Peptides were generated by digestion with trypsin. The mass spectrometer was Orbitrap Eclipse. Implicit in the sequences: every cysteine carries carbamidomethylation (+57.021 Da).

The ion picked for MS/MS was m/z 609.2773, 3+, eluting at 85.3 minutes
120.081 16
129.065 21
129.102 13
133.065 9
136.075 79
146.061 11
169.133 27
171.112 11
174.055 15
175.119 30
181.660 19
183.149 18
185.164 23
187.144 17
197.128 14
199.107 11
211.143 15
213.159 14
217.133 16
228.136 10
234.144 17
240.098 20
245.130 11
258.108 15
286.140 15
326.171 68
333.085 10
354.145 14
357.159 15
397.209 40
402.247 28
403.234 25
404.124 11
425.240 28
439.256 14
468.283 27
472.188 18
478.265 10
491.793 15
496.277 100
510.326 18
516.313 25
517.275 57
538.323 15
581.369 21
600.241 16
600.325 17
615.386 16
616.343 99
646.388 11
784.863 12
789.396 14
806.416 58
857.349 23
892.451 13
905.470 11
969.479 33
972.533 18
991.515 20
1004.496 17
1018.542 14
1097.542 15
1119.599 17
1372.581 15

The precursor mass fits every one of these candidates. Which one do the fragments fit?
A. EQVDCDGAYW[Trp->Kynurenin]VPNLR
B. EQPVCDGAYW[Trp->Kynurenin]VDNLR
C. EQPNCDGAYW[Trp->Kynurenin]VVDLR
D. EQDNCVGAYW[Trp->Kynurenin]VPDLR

Answer: B
Looking at matched b and y ions, we get 4 for A, 11 for B, 4 for C and 4 for D.

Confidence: probable, 90%
Ion assignments: 136.075 = imm Y, 175.119 = y(1), 240.098 = b(2)-18, 258.108 = b(2), 333.085 = internal CDG, 357.159 = internal PVC, 402.247 = y(3), 404.124 = internal CDGA, 472.188 = internal PVCD, 517.275 = y(4), 600.241 = internal PVCDGA, 616.343 = y(5), 784.863 = y(13)^2+, 789.396 = y(6)-17, 806.416 = y(6), 857.349 = b(8), 969.479 = y(7), 1097.542 = y(9), 1372.581 = y(11)